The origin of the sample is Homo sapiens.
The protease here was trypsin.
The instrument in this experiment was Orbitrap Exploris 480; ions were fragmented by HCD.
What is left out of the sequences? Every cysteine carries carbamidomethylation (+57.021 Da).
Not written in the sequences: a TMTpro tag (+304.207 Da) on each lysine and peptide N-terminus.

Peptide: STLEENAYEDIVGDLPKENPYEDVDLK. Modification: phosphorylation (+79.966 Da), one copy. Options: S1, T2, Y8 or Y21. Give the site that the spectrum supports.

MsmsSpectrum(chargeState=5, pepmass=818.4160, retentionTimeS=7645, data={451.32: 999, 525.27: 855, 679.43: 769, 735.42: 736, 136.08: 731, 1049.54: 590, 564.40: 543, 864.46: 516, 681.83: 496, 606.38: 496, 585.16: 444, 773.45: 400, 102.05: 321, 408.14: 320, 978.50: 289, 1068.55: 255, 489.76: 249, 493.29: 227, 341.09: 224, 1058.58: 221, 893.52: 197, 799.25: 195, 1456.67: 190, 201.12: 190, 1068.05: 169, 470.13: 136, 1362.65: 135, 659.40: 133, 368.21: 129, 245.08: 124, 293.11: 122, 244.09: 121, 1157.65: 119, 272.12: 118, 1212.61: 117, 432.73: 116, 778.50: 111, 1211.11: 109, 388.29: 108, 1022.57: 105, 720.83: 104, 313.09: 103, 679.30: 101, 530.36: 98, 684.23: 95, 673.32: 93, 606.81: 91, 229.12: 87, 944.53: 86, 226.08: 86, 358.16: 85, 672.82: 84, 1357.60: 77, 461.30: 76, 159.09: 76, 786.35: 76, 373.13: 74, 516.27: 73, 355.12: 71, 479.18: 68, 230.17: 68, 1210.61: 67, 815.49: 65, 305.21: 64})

It sits on Y21: STLEENAYEDIVGDLPKENPY[Phospho]EDVDLK. Fits Y21, not Y8: y8²⁺ at 681.83, y12²⁺ at 1068.05 and b10 at 1456.67. ion(s): b4 at 735.42, b5 at 864.46 and b7 at 1049.54 | fits: Y21 | does not fit: T2. A modification at Y21 accounts for b4 at 735.42, b5 at 864.46 and b7 at 1049.54, whereas one at S1 does not.

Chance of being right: 99%
Annotated peaks: {"102.05": "imm(E)", "136.08": "imm(Y)", "201.12": "int(DI-CO)", "226.08": "int(EN-H2O)", "229.12": "int(DI)", "244.09": "int(EN)", "245.08": "int(ED)", "272.12": "int(VGD)", "293.11": "int(YE)", "305.21": "intact tag", "313.09": "int(PY[Phospho]-CO)", "341.09": "int(PY[Phospho])", "355.12": "int(EEN-H2O)", "358.16": "int(EDI)", "373.13": "int(EEN)", "408.14": "int(YED)", "451.32": "y1", "470.13": "int(PY[Phospho]E)", "479.18": "int(AYED)", "493.29": "b2", "530.36": "int(PK)", "564.40": "y2", "585.16": "int(PY[Phospho]ED)", "606.38": "b3", "659.40": "int(PKE)", "672.82": "y8-H2O²⁺", "673.32": "y8-H2O²⁺ isotope", "679.43": "y3", "681.83": "y8²⁺", "684.23": "int(PY[Phospho]EDV)", "735.42": "b4", "773.45": "int(PKEN)", "778.50": "y4", "799.25": "int(PY[Phospho]EDVD)", "864.46": "b5", "893.52": "y5", "978.50": "b6", "1022.57": "y6", "1049.54": "b7", "1068.05": "y12²⁺", "1068.55": "y12²⁺ isotope", "1210.61": "y15²⁺", "1211.11": "y15²⁺ isotope", "1212.61": "b8", "1362.65": "y8", "1456.67": "b10"}